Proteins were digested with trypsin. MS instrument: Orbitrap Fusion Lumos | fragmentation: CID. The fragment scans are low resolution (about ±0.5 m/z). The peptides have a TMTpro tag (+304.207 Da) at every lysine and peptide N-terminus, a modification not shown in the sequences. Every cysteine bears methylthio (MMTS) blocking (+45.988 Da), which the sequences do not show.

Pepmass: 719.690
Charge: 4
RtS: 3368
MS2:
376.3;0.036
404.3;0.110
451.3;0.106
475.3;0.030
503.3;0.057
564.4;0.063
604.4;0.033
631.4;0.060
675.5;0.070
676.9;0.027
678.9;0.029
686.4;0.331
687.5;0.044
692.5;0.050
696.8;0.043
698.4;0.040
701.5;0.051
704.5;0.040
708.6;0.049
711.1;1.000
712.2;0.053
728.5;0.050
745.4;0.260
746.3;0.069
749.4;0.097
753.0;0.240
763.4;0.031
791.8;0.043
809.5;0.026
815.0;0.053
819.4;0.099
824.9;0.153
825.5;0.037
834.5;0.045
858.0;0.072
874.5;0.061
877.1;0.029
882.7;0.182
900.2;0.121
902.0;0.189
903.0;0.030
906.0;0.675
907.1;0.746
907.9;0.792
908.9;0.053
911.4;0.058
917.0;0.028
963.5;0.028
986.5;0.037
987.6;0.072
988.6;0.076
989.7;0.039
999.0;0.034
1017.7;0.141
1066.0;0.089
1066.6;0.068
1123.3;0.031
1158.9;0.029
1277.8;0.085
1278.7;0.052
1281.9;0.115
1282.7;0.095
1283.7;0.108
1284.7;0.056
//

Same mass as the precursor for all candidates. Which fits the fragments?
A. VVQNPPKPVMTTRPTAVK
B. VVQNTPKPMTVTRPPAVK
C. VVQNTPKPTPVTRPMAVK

The answer is VVQNPPKPVMTTRPTAVK, option A. Matches (b and y ions) = 19 for A, 15 for B and 15 for C.

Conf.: confident
Peak labels:
376.3  a1
404.3  b1
451.3  y1
475.3  a2
503.3  b2
631.4  b3
686.4  b7^2 or b13^3
711.1  y14^3
745.4  b4
746.3  b4 iso1
749.4  y15^3
753.0  y11^2
819.4  y5
824.9  y17^3
1017.7  y13^2
1066.0  y14^2
1123.3  y15^2